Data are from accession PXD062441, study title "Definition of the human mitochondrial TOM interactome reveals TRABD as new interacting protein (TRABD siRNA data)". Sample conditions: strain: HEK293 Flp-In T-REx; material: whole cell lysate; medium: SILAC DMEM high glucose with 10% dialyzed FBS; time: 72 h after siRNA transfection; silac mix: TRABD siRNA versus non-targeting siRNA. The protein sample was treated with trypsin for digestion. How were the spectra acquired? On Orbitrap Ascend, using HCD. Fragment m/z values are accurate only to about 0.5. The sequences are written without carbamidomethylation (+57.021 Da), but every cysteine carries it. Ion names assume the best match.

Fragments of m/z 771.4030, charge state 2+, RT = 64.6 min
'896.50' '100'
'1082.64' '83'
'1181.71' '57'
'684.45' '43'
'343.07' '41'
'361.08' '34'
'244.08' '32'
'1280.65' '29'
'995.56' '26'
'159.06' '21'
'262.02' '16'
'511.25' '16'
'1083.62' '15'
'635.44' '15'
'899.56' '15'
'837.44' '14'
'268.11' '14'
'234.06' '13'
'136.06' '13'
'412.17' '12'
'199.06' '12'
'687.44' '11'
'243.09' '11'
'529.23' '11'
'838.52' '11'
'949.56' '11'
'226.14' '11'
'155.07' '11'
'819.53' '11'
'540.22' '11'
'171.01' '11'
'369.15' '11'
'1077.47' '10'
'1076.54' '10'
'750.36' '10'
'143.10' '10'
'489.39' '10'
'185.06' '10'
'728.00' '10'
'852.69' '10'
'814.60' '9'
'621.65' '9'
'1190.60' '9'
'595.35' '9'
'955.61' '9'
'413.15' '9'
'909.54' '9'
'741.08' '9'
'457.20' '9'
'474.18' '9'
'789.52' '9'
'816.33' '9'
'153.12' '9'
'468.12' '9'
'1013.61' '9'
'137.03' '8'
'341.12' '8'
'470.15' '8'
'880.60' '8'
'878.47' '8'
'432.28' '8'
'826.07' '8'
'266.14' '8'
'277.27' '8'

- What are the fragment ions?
  185.06 y1 | 684.45 y5 | 896.50 y7 | 995.56 y8 | 1082.64 y9 | 1181.71 y10 | 1280.65 y11 | 262.02 b2 | 361.08 b3 | 878.47 y7-H2O | 244.08 b2-H2O | 343.07 b3-H2O | 529.23 b5-H2O | 234.06 a2 | 432.28 a4 | 159.06 imm(W) | 1083.62 y9 isotope

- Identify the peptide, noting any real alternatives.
  CTVVSVPDSLLWR[Label:13C(6)15N(4)] - confident

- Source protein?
  BTB/POZ domain-containing protein KCTD12 (KCTD12, Q96CX2), residues 50 to 62.